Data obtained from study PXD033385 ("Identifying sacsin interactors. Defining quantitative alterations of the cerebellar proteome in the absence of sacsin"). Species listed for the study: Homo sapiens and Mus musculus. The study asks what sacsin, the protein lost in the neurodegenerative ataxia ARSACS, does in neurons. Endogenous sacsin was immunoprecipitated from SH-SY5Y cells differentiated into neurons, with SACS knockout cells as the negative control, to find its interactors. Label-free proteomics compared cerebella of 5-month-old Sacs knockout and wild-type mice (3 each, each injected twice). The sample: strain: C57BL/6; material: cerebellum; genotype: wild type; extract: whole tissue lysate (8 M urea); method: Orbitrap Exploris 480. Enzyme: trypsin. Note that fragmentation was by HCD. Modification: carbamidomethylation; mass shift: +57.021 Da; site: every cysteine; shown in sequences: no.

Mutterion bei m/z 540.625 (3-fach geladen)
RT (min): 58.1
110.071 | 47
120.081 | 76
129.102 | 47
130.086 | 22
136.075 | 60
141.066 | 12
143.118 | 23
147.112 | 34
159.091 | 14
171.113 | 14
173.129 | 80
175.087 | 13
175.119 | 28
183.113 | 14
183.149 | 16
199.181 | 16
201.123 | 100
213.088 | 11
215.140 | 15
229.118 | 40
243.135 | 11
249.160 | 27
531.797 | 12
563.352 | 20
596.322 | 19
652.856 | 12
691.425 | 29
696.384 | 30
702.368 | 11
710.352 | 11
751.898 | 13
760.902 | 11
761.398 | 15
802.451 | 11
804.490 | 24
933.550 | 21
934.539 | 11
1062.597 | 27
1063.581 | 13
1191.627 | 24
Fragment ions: a2 201.12 | imm. F 120.08 | y1-H2O 129.10 | b2 229.12 | y1 147.11 | y11++ 696.38 | y5 691.43 | y8 1062.60 | y9 1191.63 | y1-NH3 130.09 | y7 933.55 | y9++ 596.32 | y12++ iso1 761.40 | int. LE-CO 215.14 | y12-H2O++ 751.90 | y8++ 531.80 | y10++ 652.86 | int. LE 243.14 | y12++ 760.90
Peptide candidates:
  VESLEEEIQFLRK: firm
Calculated monoisotopic mass: 1618.8566 Da | Explained intensity: 54% | Bonds covered: 8 of 12 | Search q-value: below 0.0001 | Taxon: Mus musculus | Observed mass: 1618.853 Da | Order not shown by the fragments: E7-I8, Q9-R12